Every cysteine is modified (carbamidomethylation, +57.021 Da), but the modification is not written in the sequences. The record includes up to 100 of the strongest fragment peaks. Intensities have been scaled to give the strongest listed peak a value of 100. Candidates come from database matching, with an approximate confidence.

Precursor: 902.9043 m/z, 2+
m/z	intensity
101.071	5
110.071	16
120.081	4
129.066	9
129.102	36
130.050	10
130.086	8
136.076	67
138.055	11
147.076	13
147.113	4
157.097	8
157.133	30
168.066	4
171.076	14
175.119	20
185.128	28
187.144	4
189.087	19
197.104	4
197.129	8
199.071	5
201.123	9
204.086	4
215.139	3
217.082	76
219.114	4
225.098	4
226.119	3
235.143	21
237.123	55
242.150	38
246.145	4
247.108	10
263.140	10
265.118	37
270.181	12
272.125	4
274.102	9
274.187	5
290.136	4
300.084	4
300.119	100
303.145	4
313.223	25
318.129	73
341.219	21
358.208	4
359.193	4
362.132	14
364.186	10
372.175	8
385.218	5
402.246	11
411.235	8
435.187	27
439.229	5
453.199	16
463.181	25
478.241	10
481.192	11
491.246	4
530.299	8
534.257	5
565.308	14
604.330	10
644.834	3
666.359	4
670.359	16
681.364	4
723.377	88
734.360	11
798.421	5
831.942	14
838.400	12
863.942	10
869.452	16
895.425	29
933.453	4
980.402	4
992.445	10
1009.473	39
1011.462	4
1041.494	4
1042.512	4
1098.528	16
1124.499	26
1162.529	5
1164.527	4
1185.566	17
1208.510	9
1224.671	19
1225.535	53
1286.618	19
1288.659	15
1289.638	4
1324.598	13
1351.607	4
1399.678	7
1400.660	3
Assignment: TDTYVTDNGDGTYRVQ, 99%
Mods: none; Formula: C75H113N21O31; Monoisotopic mass: 1803.7911 Da; Mass error: +1.6 ppm; Matched intensity: 59%; Cleavages seen: 14 of 15; Protein match: Filamin-C (FLNC, Q14315); Neutral mass: 1803.794 Da; Order taken from the database: T1-D2
Labelled peaks: y1 at 147.076, y2 at 246.145, y3 at 402.246, y4 at 565.308, y5 at 666.359, y6 at 723.377, y7 at 838.400, y8 at 895.425, y9 at 1009.473, y10 at 1124.499, y11 at 1225.535, y12 at 1324.598, b2 at 217.082, b3 at 318.129, b4 at 481.192, y1-H2O at 129.066, y1-NH3 at 130.050, y3-NH3 at 385.218, y9-NH3 at 992.445, y11-NH3 at 1208.510, b2-H2O at 199.071, b3-H2O at 300.119, b4-H2O at 463.181, a2 at 189.087, a3 at 290.136, a4 at 453.199, int VT at 201.123, int YV-CO at 235.143, int TY-CO at 237.123, int TY-H2O at 247.108, int YV at 263.140, int TY at 265.118, int DGT at 274.102, int TYV at 364.186, int GTYR at 478.241, immonium Q at 101.071, immonium Y at 136.076

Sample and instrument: Origin (species): Homo sapiens. Sample details: material: primary fibroblasts; treatment: interleukin 1-beta; extract: cytoplasmic fraction; method: Q Exactive, data-dependent, label-free. Fragmentation type: HCD.